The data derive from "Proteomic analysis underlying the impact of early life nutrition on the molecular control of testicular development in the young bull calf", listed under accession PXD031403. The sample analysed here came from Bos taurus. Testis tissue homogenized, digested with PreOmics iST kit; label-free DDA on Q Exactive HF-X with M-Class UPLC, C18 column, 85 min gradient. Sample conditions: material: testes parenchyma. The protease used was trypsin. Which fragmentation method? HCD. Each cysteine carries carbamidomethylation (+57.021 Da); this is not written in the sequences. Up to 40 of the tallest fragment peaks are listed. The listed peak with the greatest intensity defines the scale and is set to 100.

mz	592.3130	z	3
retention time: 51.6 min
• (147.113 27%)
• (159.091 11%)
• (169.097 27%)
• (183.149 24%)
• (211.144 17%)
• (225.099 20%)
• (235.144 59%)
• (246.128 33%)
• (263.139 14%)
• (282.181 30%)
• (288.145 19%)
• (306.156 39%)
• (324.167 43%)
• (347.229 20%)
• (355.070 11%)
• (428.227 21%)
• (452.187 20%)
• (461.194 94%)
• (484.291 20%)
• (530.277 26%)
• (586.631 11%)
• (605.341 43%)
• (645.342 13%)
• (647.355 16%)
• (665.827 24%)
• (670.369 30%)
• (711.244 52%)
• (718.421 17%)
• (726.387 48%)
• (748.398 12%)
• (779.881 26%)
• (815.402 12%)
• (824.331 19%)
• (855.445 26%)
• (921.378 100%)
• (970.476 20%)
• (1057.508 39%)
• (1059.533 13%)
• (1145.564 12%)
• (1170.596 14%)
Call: VSHPALLSDGQWHTVK (99%)
Modifications: none | Precursor error: +0.5 ppm | Matched intensity: 48% | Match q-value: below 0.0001 | Source protein: Basement membrane-specific heparan sulfate proteoglycan core protein (LAMA1, F1MEG3) | Residues: 2800-2815 | Species: Bos taurus | Order taken from the database: V1-S2, P4-L6, G10-Q11, T14-V15
Ion assignments: y13++ at 726.387, b6 at 605.341, b3 at 324.167, y9 at 1057.508, b3-H2O at 306.156, PAL internal at 282.181, y5 at 670.369, y1 at 147.113, b2-H2O at 169.097, y14+++ at 530.277, y7 at 855.445, y7++ at 428.227, y4 at 484.291, y8 at 970.476, y3 at 347.229, SH internal at 225.099, b7 at 718.421, y10 at 1170.596, immonium W at 159.091, parent-NH3+++ at 586.631